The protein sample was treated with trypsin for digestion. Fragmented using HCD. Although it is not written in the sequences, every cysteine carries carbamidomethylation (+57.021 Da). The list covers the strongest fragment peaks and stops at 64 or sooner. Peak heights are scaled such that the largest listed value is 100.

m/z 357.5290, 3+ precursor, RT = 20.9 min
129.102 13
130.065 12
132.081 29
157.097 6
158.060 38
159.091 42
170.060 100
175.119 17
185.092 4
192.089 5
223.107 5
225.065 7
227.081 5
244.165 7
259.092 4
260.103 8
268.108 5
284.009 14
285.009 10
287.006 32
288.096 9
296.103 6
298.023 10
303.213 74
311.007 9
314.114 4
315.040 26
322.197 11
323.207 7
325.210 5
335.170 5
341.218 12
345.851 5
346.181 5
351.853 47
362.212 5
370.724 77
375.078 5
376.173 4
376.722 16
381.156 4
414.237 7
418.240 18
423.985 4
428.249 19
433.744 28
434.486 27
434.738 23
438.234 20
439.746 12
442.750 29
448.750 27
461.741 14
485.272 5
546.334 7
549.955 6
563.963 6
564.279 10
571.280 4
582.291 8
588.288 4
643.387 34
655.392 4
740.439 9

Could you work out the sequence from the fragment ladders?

The precursor at m/z 357.5290 with charge 3+ has a neutral mass of 1069.565 Da.

Start at 19.018 (water plus a proton) and follow the y series from the C-terminus:
y1 175.119: +156.101 = R
y2 303.213: +128.094 = K
y3 418.240: +115.027 = D
y4 546.334: +128.094 = K
y5 643.387: +97.053 = P
y6 740.439: +97.052 = P
Subtract the last y ion from the whole peptide (MH+): 330.13 = unidentified residues

Result: [gap 330.13]PPKDKR, incomplete where a mass is shown.

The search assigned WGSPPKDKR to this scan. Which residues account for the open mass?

- WGS: calculated 330.133, observed 330.13
Peptide mass: 1069.567 Da (calculated).

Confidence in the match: high
Annotation: 370.72 [y_6(2+)], 303.21 [y_2], 351.85 [prec-NH3(3+)], 159.09 [immonium W], 643.39 [y_5], 442.75 [y_8(2+)], 433.74 [y_8-H2O(2+)], 438.23 [PPKD internal], 418.24 [y_3], 175.12 [y_1], 322.20 [y_5(2+)], 740.44 [y_6], 546.33 [y_4], 323.21 [PPK internal], 414.24 [y_7(2+)], 362.21 [y_6-NH3(2+)], 376.17 [b_7-NH3(2+)]